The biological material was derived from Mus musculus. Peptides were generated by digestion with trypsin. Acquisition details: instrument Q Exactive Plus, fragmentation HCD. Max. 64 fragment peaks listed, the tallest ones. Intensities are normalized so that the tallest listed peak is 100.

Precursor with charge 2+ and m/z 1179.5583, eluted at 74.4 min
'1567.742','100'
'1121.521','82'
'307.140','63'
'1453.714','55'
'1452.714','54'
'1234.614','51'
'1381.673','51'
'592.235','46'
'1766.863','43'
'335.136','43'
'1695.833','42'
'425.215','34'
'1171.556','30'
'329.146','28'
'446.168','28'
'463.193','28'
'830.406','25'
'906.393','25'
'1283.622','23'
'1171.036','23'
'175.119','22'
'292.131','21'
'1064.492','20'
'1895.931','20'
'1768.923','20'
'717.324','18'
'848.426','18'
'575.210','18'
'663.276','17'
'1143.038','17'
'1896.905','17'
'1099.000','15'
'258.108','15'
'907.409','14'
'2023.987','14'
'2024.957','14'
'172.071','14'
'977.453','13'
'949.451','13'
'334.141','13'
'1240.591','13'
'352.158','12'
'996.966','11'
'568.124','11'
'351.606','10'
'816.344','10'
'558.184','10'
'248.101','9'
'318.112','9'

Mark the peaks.
175.119 = y1, 425.215 = y3, 717.324 = y5, 830.406 = y6, 977.453 = y7, 1064.492 = y8, 1121.521 = y9, 1234.614 = y10, 1381.673 = y11, 1452.714 = y12, 1567.742 = y13, 1695.833 = y14, 848.426 = y14 2+, 1766.863 = y15, 1895.931 = y16, 2023.987 = y17, 172.071 = b1, 335.136 = b2, 463.193 = b3, 592.235 = b4, 663.276 = b5, 906.393 = b7, 318.112 = b2-NH3, 446.168 = b3-NH3, 575.210 = b4-NH3, 307.140 = a2, 1171.036 = prec-NH3 2+, 258.108 = QE internal, 292.131 = YQ internal, 329.146 = QEA internal, 334.141 = DAF internal, 1453.714 = y12 isotope

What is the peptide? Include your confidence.
* [+57.0215]-NYQEAKDAFLGSFLYEYSR (highly likely, 90%)

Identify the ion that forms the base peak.
m/z: 1567.742 | Ion: y13 | Description: the last 13 residues (DAFLGSFLYEYSR), charge 1+

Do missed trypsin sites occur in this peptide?
The enzyme failed to cut after K6, giving a count of 1.